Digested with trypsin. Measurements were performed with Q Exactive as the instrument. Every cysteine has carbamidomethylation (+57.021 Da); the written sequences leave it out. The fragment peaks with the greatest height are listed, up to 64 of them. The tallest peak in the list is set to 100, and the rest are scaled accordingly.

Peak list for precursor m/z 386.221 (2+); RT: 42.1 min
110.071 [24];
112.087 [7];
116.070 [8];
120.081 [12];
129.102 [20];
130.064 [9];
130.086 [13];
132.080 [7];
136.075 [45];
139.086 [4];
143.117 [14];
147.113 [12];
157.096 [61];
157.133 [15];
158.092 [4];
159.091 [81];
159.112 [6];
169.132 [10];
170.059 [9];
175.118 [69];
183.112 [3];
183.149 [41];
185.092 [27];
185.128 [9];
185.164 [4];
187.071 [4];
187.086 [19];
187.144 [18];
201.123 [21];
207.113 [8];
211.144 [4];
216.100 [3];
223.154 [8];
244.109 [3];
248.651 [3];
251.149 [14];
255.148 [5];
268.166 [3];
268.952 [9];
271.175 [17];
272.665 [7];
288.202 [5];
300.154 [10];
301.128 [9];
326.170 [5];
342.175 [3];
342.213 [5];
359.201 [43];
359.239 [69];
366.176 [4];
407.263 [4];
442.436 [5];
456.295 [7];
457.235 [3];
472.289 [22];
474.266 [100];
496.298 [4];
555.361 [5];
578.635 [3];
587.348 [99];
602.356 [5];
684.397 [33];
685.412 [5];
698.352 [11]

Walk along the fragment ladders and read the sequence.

With a charge of 2+, the precursor at m/z 386.221 amounts to 770.427 Da as a neutral molecule.

y series, read from the C-terminus, beginning at water plus a proton (19.018):
y1 175.118: +156.100 = R
y2 288.202: +113.084 = L/I
y3 359.239: +71.037 = A
y4 474.266: +115.027 = D
y5 587.348: +113.082 = L/I
y6 684.397: +97.049 = P
Intact peptide (MH+) less the final y ion: 87.04 = S

The peptide comes out as SPLDAIR, calculated mass 770.429 Da. The ladders do not distinguish L from I.

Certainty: high
Peaks accounted for:
mz,ion
474.266,y4
587.348,y5
175.118,y1
359.239,y3
157.096,a2
183.149,int(PL-CO)
684.397,y6
185.092,b2
271.175,y2-NH3
157.133,int(AI-CO)
300.154,int(LDA)
185.128,int(AI)
112.087,immonium R-NH3
342.213,y3-NH3
326.170,int(PLD)
288.202,y2
158.092,y1-NH3
187.071,int(DA)
211.144,int(PL)
457.235,y4-NH3